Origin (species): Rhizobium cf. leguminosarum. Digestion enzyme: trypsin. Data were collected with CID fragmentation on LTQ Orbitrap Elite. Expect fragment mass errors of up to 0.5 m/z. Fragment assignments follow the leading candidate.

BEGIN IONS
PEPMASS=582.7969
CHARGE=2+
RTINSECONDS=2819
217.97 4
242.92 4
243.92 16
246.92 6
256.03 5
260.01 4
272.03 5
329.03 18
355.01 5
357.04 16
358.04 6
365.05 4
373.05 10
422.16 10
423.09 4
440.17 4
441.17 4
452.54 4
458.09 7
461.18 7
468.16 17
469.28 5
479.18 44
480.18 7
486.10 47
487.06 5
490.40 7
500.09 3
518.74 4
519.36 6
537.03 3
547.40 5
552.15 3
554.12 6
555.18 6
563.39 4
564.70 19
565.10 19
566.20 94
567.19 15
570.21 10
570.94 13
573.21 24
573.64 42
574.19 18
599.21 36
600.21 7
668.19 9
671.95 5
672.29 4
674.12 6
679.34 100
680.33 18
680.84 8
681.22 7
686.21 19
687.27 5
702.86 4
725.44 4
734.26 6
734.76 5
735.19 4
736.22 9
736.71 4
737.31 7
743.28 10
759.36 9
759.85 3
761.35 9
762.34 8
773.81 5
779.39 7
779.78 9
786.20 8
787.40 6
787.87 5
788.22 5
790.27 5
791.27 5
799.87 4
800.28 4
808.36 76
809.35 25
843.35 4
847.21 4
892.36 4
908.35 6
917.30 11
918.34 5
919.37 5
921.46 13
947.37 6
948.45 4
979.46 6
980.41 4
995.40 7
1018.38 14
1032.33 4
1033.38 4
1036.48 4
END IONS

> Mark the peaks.
217.97 [y2+ +AK], 365.05 [y3+ +F], 422.16 [y4+ +G], 479.18 [y5+ +G], 566.20 [y6+ +S], 679.34 [y7+ +I], 808.36 [y8+ +E], 921.46 [y9+ +L], 1036.48 [y10+ +D], 243.92 [b3+ +AGD], 357.04 [b4+ +L], 486.10 [b5+ +E], 599.21 [b6+ +I], 686.21 [b7+ +S], 743.28 [b8+ +G], 800.28 [b9+ +G], 947.37 [b10+ +F], 1018.38 [b11+ +A], 468.16 [b5-H2O+], 668.19 [b7-H2O+], 329.03 [a4+], 458.09 [a5+], 573.64 [parent-H2O++], 423.09 [y4+ M+1], 469.28 [b5-H2O+ M+1], 480.18 [y5+ M+1], 487.06 [b5+ M+1], 567.19 [y6+ M+1], 600.21 [b6+ M+1], 680.33 [y7+ M+1], 687.27 [b7+ M+1], 809.35 [y8+ M+1], 948.45 [b10+ M+1]

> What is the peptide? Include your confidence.
AGDLEISGGFAK (0.99)